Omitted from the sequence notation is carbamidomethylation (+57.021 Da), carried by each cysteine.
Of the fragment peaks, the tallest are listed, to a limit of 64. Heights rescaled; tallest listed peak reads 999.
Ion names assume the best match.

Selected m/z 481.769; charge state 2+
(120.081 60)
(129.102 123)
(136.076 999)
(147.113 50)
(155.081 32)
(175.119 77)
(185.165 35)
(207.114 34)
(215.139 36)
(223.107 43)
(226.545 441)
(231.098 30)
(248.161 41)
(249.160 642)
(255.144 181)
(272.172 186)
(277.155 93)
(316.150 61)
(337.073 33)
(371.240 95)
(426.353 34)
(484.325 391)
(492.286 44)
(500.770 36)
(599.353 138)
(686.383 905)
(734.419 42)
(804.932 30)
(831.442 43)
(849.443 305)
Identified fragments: 136.076 immonium Y; 175.119 y1; 249.160 a2; 255.144 y2-NH3; 272.172 y2; 277.155 b2; 316.150 int. SDI; 371.240 y3; 484.325 y4; 599.353 y5; 686.383 y6; 831.442 y7-H2O; 849.443 y7
What it could be:
* LYSDIVPR (very strong)
Observed mass: 961.523 Da

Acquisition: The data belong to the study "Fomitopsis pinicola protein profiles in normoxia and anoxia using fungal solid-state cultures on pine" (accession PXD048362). Species of origin: Fomitopsis pinicola. Digestion protease: trypsin. Run on Orbitrap Exploris 480.